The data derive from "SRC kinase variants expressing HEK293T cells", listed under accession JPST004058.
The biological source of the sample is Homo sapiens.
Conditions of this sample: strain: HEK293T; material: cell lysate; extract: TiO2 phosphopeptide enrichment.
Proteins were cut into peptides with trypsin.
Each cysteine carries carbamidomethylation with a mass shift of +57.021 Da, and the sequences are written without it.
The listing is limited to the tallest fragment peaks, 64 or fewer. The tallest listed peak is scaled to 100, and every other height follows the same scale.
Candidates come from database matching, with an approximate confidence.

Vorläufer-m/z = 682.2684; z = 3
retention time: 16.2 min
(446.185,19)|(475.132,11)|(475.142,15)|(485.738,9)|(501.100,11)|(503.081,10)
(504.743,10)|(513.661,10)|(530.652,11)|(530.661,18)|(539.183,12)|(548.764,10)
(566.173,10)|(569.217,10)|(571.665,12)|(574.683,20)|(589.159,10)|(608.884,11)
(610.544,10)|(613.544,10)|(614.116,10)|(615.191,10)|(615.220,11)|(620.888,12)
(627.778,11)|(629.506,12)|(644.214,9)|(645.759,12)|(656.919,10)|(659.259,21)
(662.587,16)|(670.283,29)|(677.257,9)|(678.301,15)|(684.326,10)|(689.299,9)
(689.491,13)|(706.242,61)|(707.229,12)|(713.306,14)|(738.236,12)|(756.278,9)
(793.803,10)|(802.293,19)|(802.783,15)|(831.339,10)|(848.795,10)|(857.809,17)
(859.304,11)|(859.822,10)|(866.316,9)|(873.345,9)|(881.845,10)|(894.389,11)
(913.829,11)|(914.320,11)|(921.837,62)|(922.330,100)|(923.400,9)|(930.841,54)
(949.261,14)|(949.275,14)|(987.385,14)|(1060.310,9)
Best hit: ALEQKPDDAQY(ph)Y(ph)CQR
Match confidence: confident, 99%
Close rivals: none
Modified residues: phosphorylation on Y11 and phosphorylation on Y12
Calculated mass: 2043.7799 Da
Explained intensity: 48%
Bonds covered: 8 of 14
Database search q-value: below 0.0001
Source protein: Protein SGT1 homolog (SUGT1, Q9Y2Z0)
Residues: 37-51
Protein's organism: Homo sapiens
Order not fixed by the main ion series: P6-D8, A9-Q10, Y12-R15
Peak assignments: y3-NH3+ (446.185); y5++ (475.142); y6-NH3++ (530.652); b10++ (548.764); y7-NH3++ (566.173); y7++ (574.683); b11++ (670.283); y4+ (706.242); y10++ (738.236); y11++ (802.293); y12-NH3++ (857.809); y12++ (866.316); y13-H2O++ (921.837); y13-NH3++ (922.330); y13++ (930.841); y5+ (949.261); y14++ (987.385); y6-NH3+ (1060.310)